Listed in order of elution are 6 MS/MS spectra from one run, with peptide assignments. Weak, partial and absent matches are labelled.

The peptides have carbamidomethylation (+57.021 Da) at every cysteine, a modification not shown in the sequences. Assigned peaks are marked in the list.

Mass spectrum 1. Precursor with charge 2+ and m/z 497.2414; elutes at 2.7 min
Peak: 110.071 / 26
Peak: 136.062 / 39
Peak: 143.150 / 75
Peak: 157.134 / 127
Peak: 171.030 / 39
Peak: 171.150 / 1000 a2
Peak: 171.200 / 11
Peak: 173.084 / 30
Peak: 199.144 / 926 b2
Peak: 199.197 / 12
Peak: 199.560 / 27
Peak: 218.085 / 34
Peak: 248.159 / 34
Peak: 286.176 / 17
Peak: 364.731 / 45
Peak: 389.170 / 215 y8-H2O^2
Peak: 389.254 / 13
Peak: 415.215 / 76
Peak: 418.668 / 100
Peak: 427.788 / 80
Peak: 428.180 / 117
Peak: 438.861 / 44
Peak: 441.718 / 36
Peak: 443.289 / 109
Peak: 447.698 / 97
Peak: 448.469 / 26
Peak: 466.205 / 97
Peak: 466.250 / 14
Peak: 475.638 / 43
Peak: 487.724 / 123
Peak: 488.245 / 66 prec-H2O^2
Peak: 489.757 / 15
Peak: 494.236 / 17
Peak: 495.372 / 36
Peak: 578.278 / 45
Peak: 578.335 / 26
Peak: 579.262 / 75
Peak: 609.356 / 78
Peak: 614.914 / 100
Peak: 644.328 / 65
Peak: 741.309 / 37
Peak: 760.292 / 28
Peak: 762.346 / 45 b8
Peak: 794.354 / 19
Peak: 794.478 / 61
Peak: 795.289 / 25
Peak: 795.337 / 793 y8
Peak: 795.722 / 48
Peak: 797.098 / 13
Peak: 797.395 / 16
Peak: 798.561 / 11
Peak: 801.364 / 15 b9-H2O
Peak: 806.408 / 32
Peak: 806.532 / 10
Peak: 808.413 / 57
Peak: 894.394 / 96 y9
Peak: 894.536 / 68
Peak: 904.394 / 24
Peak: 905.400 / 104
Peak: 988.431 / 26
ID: VVNMSSSGGR (confidence 0.70)

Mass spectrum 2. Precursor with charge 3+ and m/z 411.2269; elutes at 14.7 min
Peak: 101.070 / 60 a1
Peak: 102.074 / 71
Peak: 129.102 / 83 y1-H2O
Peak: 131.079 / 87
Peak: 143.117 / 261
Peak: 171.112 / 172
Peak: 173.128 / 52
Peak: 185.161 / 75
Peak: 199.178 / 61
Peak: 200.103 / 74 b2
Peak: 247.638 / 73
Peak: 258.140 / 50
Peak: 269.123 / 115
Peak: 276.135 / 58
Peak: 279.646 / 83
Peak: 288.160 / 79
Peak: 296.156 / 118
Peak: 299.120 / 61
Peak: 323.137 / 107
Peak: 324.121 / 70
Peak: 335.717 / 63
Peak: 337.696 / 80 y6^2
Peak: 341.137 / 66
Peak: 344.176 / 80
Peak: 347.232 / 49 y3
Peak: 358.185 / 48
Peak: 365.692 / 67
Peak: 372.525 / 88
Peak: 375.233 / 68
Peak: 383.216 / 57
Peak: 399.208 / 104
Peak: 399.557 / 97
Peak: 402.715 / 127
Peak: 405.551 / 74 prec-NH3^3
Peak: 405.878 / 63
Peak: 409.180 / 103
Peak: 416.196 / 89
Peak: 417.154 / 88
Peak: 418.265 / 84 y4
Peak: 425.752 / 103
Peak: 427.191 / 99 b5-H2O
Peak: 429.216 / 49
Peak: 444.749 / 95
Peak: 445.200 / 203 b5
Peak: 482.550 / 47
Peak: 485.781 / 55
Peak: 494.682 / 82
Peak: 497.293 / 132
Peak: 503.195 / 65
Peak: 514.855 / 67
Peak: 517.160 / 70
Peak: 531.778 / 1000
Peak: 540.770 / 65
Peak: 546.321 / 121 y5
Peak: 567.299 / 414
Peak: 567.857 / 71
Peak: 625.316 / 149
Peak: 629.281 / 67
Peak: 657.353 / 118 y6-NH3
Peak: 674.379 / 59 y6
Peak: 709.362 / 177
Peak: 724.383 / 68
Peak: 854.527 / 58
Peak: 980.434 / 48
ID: QAASSLQQASLK (confidence 0.99)
Precursor mass error: +1.7 ppm
Explained intensity: 16%
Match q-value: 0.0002

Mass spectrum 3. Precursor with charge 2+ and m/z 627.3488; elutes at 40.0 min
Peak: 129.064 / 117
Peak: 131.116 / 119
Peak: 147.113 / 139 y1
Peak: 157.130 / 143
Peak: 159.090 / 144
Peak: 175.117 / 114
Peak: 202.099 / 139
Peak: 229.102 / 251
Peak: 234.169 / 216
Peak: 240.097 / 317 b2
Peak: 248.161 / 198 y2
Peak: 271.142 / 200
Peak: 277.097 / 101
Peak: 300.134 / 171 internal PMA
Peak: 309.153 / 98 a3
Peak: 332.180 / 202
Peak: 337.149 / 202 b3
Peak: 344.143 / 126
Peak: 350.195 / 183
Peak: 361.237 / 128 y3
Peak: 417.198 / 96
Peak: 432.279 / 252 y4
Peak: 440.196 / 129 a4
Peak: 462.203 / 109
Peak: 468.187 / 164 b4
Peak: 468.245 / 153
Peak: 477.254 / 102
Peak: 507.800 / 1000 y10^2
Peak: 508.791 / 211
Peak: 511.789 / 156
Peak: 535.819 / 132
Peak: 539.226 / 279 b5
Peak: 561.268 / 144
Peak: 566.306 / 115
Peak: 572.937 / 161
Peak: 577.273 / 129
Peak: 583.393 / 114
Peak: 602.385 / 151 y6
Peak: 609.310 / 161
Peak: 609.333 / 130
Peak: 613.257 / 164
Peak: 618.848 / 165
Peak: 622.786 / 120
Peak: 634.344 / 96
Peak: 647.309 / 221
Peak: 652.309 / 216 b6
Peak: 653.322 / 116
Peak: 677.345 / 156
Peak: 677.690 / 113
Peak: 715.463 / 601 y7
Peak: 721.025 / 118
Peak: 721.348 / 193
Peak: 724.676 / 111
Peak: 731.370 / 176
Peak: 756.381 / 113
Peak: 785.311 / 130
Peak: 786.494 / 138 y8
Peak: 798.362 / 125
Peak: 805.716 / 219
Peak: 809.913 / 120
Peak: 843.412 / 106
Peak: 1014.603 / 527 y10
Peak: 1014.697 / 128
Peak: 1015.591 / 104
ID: (-17.03)-QQPMALAVALTK (confidence 0.99)
Precursor mass error: -1.5 ppm
Explained intensity: 41%
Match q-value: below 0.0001

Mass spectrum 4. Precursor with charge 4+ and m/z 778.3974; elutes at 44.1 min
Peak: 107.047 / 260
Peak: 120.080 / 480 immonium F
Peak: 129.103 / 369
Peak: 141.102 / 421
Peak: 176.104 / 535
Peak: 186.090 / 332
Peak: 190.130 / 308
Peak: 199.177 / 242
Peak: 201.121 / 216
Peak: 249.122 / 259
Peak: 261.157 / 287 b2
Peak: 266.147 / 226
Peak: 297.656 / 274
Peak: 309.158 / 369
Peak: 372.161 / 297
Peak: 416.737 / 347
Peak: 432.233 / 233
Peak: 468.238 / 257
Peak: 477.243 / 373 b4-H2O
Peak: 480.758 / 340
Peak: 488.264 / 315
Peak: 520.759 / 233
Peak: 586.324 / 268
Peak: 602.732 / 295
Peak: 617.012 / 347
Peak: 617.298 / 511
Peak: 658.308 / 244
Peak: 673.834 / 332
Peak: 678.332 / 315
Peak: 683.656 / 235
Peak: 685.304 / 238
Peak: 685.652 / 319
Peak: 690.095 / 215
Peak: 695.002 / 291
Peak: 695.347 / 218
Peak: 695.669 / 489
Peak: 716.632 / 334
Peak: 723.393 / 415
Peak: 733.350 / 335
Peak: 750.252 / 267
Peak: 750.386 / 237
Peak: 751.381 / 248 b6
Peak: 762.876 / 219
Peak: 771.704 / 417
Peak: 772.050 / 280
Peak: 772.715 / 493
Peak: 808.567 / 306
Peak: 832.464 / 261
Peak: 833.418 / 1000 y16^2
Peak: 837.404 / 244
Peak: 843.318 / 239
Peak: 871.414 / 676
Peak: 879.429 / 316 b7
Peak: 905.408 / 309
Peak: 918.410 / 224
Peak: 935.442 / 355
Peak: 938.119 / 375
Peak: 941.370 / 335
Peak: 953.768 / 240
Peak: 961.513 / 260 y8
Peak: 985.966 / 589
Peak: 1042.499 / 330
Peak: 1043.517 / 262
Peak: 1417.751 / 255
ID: LFFSQQQPEQLVPGPGPAPMPSDFQVLR (confidence 0.60)

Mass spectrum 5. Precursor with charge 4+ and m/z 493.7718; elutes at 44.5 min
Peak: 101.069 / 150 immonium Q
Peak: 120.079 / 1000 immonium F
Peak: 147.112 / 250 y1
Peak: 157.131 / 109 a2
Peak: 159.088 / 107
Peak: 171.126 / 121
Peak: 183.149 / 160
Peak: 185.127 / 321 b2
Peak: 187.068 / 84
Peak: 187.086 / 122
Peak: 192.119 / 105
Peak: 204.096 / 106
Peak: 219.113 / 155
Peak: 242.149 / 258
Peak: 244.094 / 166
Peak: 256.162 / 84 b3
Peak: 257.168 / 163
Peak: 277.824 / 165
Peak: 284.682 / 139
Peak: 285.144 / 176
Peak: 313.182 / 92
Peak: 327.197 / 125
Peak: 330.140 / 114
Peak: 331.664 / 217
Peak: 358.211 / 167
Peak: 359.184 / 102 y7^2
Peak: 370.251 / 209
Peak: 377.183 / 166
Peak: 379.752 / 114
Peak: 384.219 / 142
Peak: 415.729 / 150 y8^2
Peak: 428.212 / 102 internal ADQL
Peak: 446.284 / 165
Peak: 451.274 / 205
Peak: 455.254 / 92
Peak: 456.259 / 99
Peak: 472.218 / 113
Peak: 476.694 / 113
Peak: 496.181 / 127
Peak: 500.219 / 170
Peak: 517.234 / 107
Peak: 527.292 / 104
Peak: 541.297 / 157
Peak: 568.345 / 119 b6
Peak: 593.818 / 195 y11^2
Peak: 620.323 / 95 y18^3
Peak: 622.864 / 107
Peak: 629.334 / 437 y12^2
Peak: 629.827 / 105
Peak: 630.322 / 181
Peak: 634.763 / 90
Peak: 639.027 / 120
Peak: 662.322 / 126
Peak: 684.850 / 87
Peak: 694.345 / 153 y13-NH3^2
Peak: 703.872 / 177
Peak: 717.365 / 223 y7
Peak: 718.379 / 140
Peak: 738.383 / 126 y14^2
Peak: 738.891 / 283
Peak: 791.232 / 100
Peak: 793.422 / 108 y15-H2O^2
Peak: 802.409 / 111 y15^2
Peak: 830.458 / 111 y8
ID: IAALQAFADQLIAAGHYAK (confidence 0.99)
Precursor mass error: +0.2 ppm
Explained intensity: 38%
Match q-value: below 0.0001

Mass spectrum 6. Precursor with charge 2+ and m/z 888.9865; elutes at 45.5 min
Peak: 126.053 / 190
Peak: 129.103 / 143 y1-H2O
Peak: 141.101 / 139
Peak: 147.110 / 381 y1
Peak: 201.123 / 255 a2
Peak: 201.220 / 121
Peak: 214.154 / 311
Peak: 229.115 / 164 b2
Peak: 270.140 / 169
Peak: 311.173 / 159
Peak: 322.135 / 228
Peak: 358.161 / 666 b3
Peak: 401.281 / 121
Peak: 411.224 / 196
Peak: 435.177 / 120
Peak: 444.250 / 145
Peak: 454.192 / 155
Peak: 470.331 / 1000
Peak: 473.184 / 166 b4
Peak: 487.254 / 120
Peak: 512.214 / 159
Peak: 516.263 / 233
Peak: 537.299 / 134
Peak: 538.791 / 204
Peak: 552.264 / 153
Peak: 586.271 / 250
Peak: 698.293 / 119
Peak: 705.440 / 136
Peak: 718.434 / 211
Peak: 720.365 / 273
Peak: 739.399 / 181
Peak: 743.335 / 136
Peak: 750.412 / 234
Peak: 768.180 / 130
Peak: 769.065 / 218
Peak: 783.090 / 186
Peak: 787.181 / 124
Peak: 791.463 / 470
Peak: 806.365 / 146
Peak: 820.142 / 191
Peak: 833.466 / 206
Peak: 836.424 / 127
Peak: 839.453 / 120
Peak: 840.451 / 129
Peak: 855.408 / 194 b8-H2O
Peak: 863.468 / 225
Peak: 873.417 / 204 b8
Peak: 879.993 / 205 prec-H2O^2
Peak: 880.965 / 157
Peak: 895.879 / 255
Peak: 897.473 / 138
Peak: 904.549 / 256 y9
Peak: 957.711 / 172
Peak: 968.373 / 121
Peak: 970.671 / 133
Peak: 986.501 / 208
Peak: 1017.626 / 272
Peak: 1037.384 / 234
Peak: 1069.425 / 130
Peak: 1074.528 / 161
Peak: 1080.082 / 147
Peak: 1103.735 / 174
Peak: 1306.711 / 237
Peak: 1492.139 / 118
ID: IDEDTIVSSTGALSLKK (confidence 0.90)
Precursor mass error: +3.8 ppm
Explained intensity: 20%
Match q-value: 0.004

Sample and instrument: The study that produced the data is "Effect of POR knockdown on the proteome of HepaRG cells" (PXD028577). Source organism: Homo sapiens. Proteomic effects of CRISPR/Cas9-mediated POR knockdown in the human hepatic cell line HepaRG were studied. Two independent POR knockdown lines were compared with a vector control line using label-free LC-MS/MS, with three biological replicates each. Conditions of this sample: strain: HepaRG; material: differentiated HepaRG cells. Digested with trypsin. For these measurements the instrument was 6550 iFunnel Q-TOF LC/MS.